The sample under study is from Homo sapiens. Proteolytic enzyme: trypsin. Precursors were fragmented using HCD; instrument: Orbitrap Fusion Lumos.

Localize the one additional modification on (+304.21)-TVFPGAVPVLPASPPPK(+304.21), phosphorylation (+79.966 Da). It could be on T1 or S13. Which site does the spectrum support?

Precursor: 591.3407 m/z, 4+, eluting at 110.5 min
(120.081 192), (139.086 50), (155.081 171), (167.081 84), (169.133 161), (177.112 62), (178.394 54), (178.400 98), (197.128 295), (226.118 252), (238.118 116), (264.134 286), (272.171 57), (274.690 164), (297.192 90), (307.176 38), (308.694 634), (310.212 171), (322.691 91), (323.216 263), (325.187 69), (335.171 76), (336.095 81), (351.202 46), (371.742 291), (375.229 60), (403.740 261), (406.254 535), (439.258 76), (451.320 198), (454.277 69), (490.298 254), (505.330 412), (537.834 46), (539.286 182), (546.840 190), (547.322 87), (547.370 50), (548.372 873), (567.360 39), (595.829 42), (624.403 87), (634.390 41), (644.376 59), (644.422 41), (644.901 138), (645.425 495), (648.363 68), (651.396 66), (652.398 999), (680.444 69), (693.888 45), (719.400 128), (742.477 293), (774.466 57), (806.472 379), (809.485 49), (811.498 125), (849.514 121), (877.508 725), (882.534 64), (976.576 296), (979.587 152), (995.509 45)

The observation of b2 at 505.330, b3 at 652.398 and b6 at 877.508 is consistent with S13 and inconsistent with T1. The modified residue is S13: (+304.21)-TVFPGAVPVLPAS(+79.97)PPPK(+304.21).

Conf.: near certain, 99%
Annotation: 120.081 = immonium F, 155.081 = int(PG), 169.133 = int(VP-CO), 197.128 = int(VP), 226.118 = int(PGA), 274.690 = y2^2, 310.212 = int(PVL), 323.216 = y3^2, 325.187 = int(PGAV), 336.095 = int(PAS(+79.97)), 371.742 = y4^2, 406.254 = y5-H3PO4^2, 451.320 = y1, 490.298 = y7-H3PO4^2, 505.330 = b2, 539.286 = y7^2, 546.840 = y8-H3PO4^2, 548.372 = y2, 595.829 = y8^2, 624.403 = a3, 634.390 = b3-H2O, 644.901 = y10-H3PO4^2, 645.425 = y3, 652.398 = b3, 693.888 = y10^2, 742.477 = y4, 806.472 = b5, 811.498 = y5-H3PO4, 849.514 = a6, 877.508 = b6, 882.534 = y6-H3PO4, 976.576 = b7, 979.587 = y7-H3PO4